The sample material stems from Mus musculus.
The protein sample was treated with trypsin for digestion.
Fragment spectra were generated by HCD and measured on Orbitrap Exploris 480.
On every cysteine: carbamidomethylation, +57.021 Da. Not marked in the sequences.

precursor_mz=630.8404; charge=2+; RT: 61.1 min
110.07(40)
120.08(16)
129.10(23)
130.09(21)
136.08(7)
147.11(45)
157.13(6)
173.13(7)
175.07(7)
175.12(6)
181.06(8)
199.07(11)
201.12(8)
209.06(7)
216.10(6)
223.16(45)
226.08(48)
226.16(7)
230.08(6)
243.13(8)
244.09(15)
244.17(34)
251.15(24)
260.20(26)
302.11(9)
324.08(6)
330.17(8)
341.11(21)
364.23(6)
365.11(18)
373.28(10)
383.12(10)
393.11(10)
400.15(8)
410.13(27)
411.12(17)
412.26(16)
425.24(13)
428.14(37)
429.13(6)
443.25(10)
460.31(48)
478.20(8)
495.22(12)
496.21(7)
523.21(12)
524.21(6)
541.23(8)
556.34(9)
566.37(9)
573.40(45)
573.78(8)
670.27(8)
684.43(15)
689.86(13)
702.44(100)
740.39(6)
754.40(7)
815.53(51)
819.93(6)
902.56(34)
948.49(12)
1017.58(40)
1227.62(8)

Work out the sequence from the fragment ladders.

The neutral mass is 1259.666 Da for the 2+ precursor at m/z 630.8404.

Series: y; read from: C-terminus; start: water plus a proton (19.018):
y1 147.11: +128.09 = K
y2 260.20: +113.09 = L/I
y3 373.28: +113.08 = L/I
y4 460.31: +87.03 = S
y5 573.40: +113.09 = L/I
y6 702.44: +129.04 = E
y7 815.53: +113.09 = L/I
y8 902.56: +87.03 = S
y9 1017.58: +115.02 = D
From the last y ion to the intact peptide (MH+): 243.09 = a gap, perhaps D + Q, or E + N, or G + W

These singly charged ions give only part of the sequence: {243.09}DSLELSLLK. Any L could be I.

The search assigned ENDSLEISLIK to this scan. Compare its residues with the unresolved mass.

- EN: calculated 243.086, observed 243.09
Its calculated mass is 1259.661 Da, and the precursor gives 1259.666.

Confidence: near certain
Interpreted peaks: y1-H2O 129.10; y1-NH3 130.09; y1 147.11; internal-SL-CO 173.13; internal-SL 201.12; a2 216.10; b2-H2O 226.08; internal-ND 230.08; internal-LE 243.13; b2 244.09; y2 260.20; internal-SLE 330.17; b3-H2O 341.11; y3 373.28; b4-H2O 428.14; internal-SLEI 443.25; y4 460.31; b5-H2O 541.23; y5 573.40; b6-H2O 670.27; y6-H2O 684.43; y6 702.44; y7 815.53; y8 902.56; y9 1017.58